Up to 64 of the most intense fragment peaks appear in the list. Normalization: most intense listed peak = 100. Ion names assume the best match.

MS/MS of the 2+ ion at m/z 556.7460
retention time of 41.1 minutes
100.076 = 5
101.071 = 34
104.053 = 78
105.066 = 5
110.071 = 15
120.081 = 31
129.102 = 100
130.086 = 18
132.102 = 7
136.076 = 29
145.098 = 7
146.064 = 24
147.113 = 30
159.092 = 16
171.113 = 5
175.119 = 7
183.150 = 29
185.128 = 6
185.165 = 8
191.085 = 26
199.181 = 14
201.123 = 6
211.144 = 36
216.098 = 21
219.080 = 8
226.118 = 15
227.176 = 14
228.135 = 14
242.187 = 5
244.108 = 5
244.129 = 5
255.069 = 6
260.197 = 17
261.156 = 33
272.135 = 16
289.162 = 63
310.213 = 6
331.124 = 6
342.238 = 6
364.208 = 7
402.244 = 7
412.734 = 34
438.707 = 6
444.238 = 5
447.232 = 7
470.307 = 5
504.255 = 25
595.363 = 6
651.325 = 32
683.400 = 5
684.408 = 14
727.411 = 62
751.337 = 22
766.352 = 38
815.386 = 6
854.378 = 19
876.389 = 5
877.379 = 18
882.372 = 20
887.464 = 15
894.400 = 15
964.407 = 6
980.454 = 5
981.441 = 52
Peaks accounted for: 129.102 is y1-H2O | 104.053 is imm(M) | 981.441 is y8 | 766.352 is y6 | 101.071 is imm(Q) | 261.156 is y2 | 651.325 is y5 | 120.081 is imm(F) | 147.113 is y1 | 191.085 is a2 | 504.255 is y4 | 877.379 is y7-NH3 | 130.086 is y1-NH3 | 159.092 is imm(W) | 219.080 is b2 | 447.232 is y3 | 964.407 is y8-NH3 | 438.707 is y7-H2O^2+ | 331.124 is int SQD | 244.129 is y2-NH3
Rank 1: MSQDFGWNK
ID confidence: 99%
Modified residues: none
Intensity explained: 47%
Backbone bonds with an ion: 8 of 8
Organism: Homo sapiens
Residues whose order the peaks leave open: none

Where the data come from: Source organism: Homo sapiens. Conditions of this sample: strain: SUP-B15; material: cells; extract: HLA class I bound peptides (immunoprecipitation); method: Q Exactive. Fragmentation type: HCD.